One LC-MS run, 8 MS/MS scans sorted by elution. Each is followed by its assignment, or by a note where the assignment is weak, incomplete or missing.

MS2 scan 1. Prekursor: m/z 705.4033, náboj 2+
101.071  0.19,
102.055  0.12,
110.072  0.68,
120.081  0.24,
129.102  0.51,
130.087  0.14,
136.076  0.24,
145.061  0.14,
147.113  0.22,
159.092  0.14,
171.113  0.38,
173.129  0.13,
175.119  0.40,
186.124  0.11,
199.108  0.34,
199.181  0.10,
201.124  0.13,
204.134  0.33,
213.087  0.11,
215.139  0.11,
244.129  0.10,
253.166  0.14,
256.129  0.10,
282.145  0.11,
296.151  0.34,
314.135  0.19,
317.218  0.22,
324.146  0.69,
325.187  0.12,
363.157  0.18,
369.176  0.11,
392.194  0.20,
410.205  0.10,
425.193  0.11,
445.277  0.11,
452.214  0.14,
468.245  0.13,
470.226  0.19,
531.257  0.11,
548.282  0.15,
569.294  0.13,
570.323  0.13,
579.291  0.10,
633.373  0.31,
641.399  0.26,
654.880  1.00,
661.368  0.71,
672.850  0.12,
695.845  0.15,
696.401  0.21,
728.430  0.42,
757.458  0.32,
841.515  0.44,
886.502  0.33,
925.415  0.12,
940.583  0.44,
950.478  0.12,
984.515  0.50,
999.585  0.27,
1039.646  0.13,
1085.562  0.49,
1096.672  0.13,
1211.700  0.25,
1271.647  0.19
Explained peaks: {"Q immonium": 101.071, "y1-H2O": 129.102, "y1-NH3": 130.087, "y1": 147.113, "a2": 171.113, "y2-H2O": 186.124, "b2": 199.108, "y2": 204.134, "b3": 314.135, "y3": 317.218, "int. PVQ": 325.187, "int. PN[Deamidated]GV": 369.176, "y4": 445.277, "b5-H2O": 452.214, "int. PN[Deamidated]GVV": 468.245, "b5": 470.226, "b6": 569.294, "y6": 641.399, "y13 2+": 654.880, "p-H2O 2+": 696.401, "y7": 728.430, "y8": 841.515, "y9": 940.583, "y10": 1039.646, "y11": 1096.672, "y12": 1211.700}
Potential peptides: {"TPN[Deamidated]GVVLSPVQIGK": 0.99}
Intensity explained: 44%; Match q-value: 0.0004

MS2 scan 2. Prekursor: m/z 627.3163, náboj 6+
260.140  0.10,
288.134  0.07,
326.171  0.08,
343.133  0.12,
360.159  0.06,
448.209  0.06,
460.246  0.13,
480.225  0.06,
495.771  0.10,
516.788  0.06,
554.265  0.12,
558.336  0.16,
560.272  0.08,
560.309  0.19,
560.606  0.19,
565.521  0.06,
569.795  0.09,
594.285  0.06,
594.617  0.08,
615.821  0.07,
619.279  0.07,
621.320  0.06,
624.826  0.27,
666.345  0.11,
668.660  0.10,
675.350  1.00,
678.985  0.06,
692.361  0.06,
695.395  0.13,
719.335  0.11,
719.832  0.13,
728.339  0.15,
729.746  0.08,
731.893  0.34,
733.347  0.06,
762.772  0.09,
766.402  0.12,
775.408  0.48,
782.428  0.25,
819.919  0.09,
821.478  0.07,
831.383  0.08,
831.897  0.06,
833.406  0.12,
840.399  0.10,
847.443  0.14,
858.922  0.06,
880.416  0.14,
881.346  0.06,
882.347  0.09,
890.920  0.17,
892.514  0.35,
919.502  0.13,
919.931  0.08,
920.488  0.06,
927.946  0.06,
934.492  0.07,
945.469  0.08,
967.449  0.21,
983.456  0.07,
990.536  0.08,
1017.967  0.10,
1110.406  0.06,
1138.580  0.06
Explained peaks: {"int. PID": 326.171, "y8 2+": 460.246, "y9 2+": 516.788, "y5": 558.336, "y10 2+": 560.309, "y11-H2O 2+": 615.821, "y11 2+": 624.826, "y12-H2O 2+": 666.345, "y12 2+": 675.350, "y6": 695.395, "y13 2+": 731.893, "y14-H2O 2+": 766.402, "y14 2+": 775.408, "y7": 782.428, "b15-NH3 2+": 840.399, "b17-NH3 2+": 945.469}
Potential peptides: {"QIPAFIKEHM[Oxidation]SHSSSPIDGQSLTESLHSHGINVR at M+3": 0.75, "Q[Deamidated]IPAFIKEHM[Oxidation]SHSSSPIDGQSLTESLHSHGINVR at M+2": 0.05, "other": 0.20}
Deamidation and a 13C precursor both add about 1 Da.

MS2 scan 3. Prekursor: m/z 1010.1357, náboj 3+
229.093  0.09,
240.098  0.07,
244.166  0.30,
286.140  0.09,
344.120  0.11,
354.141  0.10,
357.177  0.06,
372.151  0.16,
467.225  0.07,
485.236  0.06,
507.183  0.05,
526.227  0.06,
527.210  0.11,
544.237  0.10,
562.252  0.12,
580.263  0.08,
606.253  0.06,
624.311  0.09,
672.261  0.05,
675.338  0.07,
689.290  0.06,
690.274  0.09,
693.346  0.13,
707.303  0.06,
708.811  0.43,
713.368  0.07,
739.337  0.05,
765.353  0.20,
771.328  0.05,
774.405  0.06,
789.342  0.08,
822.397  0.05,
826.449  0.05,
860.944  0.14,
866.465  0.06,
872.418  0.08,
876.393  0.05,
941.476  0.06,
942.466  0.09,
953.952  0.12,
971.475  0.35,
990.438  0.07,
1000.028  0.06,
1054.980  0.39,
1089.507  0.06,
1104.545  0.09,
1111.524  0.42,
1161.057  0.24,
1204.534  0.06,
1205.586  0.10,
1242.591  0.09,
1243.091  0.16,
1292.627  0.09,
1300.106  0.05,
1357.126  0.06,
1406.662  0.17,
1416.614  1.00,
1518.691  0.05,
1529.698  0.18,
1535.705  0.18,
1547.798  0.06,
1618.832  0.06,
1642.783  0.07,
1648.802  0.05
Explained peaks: {"int. NN": 229.093, "int. NND": 344.120, "int. NNDY": 507.183, "b5-H2O": 526.227, "b5-NH3": 527.210, "b5": 544.237, "y5": 624.311, "b6-H2O": 689.290, "b6-NH3": 690.274, "b6": 707.303, "y12 2+": 708.811, "y6": 739.337, "y13 2+": 765.353, "b7-NH3": 789.342, "y15 2+": 872.418, "y7": 876.393, "y16 2+": 953.952, "y8": 990.438, "y18 2+": 1054.980, "y9": 1089.507, "y19 2+": 1111.524, "y20 2+": 1161.057, "y10": 1204.534, "y21 2+": 1242.591, "y21 2+ M+1": 1243.091, "y22 2+": 1300.106, "y23 2+": 1357.126, "y12": 1416.614, "y13": 1529.698, "y14": 1642.783}
Potential peptides: {"SLNNDYVISDYTLLPDDVNHDYAQSR at M+1": 0.99}
Intensity explained: 59%; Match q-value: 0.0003

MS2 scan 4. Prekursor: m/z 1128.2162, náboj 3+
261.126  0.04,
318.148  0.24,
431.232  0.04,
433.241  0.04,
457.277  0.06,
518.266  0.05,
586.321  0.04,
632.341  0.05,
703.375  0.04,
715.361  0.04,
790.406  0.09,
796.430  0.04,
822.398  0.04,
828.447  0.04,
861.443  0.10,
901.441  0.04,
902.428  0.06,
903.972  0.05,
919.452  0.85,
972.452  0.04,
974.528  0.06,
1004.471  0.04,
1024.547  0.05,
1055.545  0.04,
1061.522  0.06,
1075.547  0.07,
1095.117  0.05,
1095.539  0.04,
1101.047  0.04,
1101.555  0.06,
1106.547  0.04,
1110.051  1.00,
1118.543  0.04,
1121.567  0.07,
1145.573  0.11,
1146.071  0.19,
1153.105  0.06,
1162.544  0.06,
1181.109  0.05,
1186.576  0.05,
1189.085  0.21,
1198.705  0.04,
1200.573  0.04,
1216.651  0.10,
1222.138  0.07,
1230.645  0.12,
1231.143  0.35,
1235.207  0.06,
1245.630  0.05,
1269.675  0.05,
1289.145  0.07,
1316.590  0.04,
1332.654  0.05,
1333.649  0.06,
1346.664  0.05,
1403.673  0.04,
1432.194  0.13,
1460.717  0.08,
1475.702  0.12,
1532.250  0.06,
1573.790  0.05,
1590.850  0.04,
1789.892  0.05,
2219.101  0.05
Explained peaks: {"int. IM[Oxidation]": 261.126, "b3": 318.148, "b4": 431.232, "y4": 433.241, "b5": 518.266, "y6": 632.341, "y7": 703.375, "y8": 790.406, "y9": 861.443, "y10": 974.528, "b10": 1004.471, "y21 2+": 1061.522, "y22-H2O 2+": 1101.047, "y22-H2O 2+ M+1": 1101.555, "y22 2+": 1110.051, "y23 2+": 1145.573, "y23 2+ M+1": 1146.071, "b12": 1162.544, "y24 2+": 1189.085, "y12": 1216.651, "y25 2+": 1245.630, "y26 2+": 1289.145, "y27 2+": 1346.664, "y28 2+": 1403.673, "y29 2+": 1432.194, "y14": 1460.717, "y30 2+": 1475.702, "y31 2+": 1532.250, "y15": 1573.790, "y22": 2219.101}
Potential peptides: {"GIM[Oxidation]LSGNDSISAPPEGGAHIEDELLASAAQSQAK at M+2": 0.99}
Intensity explained: 54%; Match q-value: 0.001

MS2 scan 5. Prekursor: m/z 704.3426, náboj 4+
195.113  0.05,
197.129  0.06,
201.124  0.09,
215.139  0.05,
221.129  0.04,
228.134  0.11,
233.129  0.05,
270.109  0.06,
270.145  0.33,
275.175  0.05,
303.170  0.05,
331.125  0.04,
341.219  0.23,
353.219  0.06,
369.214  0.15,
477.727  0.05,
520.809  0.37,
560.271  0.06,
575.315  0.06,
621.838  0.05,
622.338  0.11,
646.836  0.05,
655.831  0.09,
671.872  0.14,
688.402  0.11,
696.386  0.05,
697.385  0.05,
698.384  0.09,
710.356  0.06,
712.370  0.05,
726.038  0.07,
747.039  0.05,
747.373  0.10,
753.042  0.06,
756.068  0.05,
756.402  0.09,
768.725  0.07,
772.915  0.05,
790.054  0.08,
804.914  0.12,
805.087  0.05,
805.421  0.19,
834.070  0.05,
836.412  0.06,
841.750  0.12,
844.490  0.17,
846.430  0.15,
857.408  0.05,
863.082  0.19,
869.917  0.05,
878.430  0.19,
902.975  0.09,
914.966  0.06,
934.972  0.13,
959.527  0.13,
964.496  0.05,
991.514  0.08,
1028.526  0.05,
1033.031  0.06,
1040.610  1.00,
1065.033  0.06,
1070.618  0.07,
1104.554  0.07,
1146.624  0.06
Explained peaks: {"b3": 228.134, "y7 2+": 477.727, "y10 2+": 655.831, "y17 3+": 710.356, "y11 2+": 712.370, "y18 3+": 753.042, "y13-CH4SO 2+": 772.915, "y13 2+": 804.914, "y13 2+ M+1": 805.421, "y20 3+": 834.070, "y21 3+": 863.082, "y17-CH4SO 2+": 1033.031, "y17 2+": 1065.033}
Potential peptides: {"AGVSDQQMLLM[Dioxidation]ANIIKDFDRDVM[Oxidation]R": 0.25, "AGVSDQQM[Dioxidation]LLMANIIKDFDRDVM[Oxidation]R": 0.15, "other": 0.60}
The peaks do not settle the modification site.

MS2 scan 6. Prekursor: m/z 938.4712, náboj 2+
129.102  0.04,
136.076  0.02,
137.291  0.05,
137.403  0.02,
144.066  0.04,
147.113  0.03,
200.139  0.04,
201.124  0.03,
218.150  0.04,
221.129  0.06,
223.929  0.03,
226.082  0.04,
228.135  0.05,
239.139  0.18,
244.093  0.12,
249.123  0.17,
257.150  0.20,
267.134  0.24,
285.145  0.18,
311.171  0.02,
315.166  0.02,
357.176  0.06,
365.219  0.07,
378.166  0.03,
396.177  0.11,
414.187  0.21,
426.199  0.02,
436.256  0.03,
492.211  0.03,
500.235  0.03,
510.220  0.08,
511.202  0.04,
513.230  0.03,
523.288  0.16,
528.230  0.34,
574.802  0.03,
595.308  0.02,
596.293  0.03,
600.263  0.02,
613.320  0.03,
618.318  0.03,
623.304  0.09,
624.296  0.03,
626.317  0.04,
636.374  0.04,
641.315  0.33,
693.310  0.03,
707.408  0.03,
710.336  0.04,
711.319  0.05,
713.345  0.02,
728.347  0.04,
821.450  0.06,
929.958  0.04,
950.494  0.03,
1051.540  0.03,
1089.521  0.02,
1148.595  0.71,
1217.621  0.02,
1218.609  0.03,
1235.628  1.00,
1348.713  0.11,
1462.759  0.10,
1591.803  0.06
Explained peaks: {"y1-H2O": 129.102, "a1": 144.066, "y1": 147.113, "y2-H2O": 200.139, "y2-NH3": 201.124, "y2": 218.150, "int. EN-H2O": 226.082, "int. NI": 228.135, "int. EN": 244.093, "a2": 257.150, "b2-H2O": 267.134, "b2": 285.145, "int. NIS": 315.166, "int. IEN": 357.176, "y3": 365.219, "b3-H2O": 396.177, "b3": 414.187, "y4": 436.256, "a4": 500.235, "b4-H2O": 510.220, "b4-NH3": 511.202, "int. PTENA": 513.230, "y5": 523.288, "b4": 528.230, "y11 2+": 574.802, "a5": 613.320, "y12 2+": 618.318, "b5-H2O": 623.304, "int. PTENAI": 626.317, "y6": 636.374, "b5": 641.315, "y7": 707.408, "b6-H2O": 710.336, "b6-NH3": 711.319, "b6": 728.347, "y8": 821.450, "p-NH3 2+": 929.958, "y9": 950.494, "y10": 1051.540, "y11": 1148.595, "y12-H2O": 1217.621, "y12-NH3": 1218.609, "y12": 1235.628, "y13": 1348.713, "y14": 1462.759, "y15": 1591.803}
Potential peptides: {"[Acetyl]-EIENISPTENAISAFAK": 0.30, "other": 0.70}

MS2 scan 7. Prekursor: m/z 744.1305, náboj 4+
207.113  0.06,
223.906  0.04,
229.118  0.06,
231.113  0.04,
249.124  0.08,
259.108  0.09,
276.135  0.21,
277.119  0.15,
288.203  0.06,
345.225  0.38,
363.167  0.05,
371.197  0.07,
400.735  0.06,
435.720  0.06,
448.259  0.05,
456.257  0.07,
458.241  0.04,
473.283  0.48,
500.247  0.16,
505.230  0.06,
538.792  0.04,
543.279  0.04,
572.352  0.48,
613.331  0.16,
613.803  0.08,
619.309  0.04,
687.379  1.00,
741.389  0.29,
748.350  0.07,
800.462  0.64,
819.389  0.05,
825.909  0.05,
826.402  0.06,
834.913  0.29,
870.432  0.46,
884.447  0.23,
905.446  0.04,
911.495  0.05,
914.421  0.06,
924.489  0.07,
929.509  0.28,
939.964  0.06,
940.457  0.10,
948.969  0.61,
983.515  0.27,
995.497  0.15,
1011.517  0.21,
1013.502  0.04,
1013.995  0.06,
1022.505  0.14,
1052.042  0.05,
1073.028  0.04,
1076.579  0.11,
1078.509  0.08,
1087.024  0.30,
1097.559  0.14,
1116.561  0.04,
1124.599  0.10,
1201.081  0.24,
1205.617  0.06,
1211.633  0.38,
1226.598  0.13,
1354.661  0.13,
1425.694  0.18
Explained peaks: {"int. LD": 229.118, "int. EF-CO": 249.124, "int. EF-H2O": 259.108, "int. EF": 277.119, "y2": 288.203, "y3": 345.225, "b6 2+": 371.197, "y7 2+": 400.735, "b7 2+": 435.720, "y4-NH3": 456.257, "y4": 473.283, "b4": 500.247, "int. VEFE": 505.230, "y9 2+": 538.792, "y5": 572.352, "b5": 613.331, "b10 2+": 613.803, "y6": 687.379, "b6": 741.389, "y7": 800.462, "b14-H2O 2+": 825.909, "b14-NH3 2+": 826.402, "b14 2+": 834.913, "b7": 870.432, "b15 2+": 884.447, "y8-H2O": 911.495, "y8": 929.509, "b16-H2O 2+": 939.964, "b16-NH3 2+": 940.457, "b16 2+": 948.969, "b8": 983.515, "y17 2+": 995.497, "b17-H2O 2+": 1013.502, "b17-NH3 2+": 1013.995, "b17 2+": 1022.505, "y18 2+": 1052.042, "y9": 1076.579, "b18-NH3 2+": 1078.509, "b18 2+": 1087.024, "b9": 1097.559, "y19 2+": 1116.561, "b20 2+": 1201.081, "y10": 1205.617, "b10": 1226.598, "b11": 1354.661, "b12": 1425.694}
Potential peptides: {"RLDDLQELNEQAKDVEFELDVQGLR at M+1": 0.99}
Intensity explained: 85%; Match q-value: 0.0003

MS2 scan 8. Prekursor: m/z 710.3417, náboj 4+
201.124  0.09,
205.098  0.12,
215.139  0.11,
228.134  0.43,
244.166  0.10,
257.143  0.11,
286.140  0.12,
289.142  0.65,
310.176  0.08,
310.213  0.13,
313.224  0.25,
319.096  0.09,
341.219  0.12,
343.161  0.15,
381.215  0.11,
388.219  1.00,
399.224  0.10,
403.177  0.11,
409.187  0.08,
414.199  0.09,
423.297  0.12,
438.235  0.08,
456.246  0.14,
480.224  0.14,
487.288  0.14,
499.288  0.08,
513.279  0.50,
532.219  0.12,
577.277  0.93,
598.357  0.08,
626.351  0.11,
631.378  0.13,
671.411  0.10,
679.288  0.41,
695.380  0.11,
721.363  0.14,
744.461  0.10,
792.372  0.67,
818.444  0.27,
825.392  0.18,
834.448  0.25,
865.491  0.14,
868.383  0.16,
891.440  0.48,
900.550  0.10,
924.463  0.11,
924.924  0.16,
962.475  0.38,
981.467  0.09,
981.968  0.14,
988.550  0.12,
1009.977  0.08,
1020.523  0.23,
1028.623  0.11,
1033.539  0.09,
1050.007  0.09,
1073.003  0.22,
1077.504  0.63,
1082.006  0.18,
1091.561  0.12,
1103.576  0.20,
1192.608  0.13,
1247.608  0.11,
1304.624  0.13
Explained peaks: {"y3 2+": 205.098, "y5-CH4SO 2+": 257.143, "y5 2+": 289.142, "y3": 409.187, "y4": 480.224, "y5-CH4SO": 513.279, "y5": 577.277, "b7-NH3": 792.372, "b14 2+": 868.383, "b8-NH3": 891.440, "b15 2+": 924.924, "b16 2+": 981.467, "b16 2+ M+1": 981.968, "b17 2+": 1009.977, "b19-H2O 2+": 1073.003, "b19 2+": 1082.006}
Potential peptides: {"MANHLLEVM[Dioxidation]DC[Nethylmaleimide]ALHLLGSGVPASM[Oxidation]R": 0.35, "other": 0.65}

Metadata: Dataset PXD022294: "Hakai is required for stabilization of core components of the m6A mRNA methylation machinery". This sample is of Drosophila melanogaster origin. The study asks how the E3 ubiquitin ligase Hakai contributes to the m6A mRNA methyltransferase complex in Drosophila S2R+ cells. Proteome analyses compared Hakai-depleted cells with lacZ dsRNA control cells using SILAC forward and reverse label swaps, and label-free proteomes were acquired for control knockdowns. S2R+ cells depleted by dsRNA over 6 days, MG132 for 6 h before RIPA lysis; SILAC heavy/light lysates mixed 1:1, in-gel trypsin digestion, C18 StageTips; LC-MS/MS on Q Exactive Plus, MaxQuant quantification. Experimental condition: strain: S2R+; material: cells; genotype: control knockdown (lacZ dsRNA). Digestion of the proteins employed trypsin. These are HCD spectra acquired on Q Exactive Plus.